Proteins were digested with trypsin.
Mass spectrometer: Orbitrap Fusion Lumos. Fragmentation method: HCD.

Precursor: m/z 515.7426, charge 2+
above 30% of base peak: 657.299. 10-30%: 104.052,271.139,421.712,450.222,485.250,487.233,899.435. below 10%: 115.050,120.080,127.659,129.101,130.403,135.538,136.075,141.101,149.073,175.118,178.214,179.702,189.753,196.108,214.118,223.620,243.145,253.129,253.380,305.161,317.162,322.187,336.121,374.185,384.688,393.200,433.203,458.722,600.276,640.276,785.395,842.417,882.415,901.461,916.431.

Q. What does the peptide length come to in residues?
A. Residue count: 7.

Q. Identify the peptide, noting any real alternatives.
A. MK[GG]GDYFR - 0.99

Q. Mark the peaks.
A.
y1	175.12
y2	322.19
y3	485.25
y4	600.28
y5	657.30
y6	899.44
y6 2+	450.22
b2	374.19
y2-NH3	305.16
y5-NH3	640.28
y6-NH3	882.42
internal-GDY	336.12
immonium M	104.05
immonium F	120.08
immonium Y	136.08

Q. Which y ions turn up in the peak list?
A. y1, y2, y3, y4, y5 and y6.